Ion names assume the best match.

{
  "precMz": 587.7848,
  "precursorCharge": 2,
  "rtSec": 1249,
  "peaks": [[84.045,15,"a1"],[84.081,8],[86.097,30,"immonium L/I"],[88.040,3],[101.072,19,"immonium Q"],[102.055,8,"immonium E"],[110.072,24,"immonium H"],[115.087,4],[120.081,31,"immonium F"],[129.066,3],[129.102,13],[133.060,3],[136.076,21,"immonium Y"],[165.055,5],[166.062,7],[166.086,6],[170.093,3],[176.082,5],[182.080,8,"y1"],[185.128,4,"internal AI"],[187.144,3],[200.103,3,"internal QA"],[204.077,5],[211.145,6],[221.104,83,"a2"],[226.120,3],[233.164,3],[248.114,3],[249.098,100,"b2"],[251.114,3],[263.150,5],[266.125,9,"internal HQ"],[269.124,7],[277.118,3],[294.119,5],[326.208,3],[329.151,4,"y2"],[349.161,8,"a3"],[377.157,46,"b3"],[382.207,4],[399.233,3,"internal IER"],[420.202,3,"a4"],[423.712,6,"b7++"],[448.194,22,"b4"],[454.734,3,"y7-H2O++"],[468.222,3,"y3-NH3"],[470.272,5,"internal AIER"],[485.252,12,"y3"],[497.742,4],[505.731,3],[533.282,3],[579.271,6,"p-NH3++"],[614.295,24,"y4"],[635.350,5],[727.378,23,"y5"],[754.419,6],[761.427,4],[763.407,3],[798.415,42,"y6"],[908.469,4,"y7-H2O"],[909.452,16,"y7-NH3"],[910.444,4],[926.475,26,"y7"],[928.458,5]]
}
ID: [Gln->pyro-Glu]-QHQAIERFY [0.99]
Modifications: cyclisation to pyroglutamate on the N-terminus
Calculated monoisotopic mass: 1173.5567 Da
Precursor error: -1.4 ppm
Explained intensity: 80%
Backbone bonds with an ion: 7 of 8
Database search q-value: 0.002
From protein: Interleukin-32 (IL32, P24001)
Organism: Homo sapiens
Order taken from the database: Q1-H2

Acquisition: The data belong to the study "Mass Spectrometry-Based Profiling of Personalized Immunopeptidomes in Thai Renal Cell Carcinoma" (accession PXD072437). The origin of the sample is Homo sapiens. Recorded for this sample: material: kidney tumour tissue; clinical group: renal cell carcinoma; extract: HLA class I immunopeptides (W6/32 immunoprecipitation); fraction: 2. Enzyme field: none; sample not digested. Instrument for these spectra: Q Exactive HF.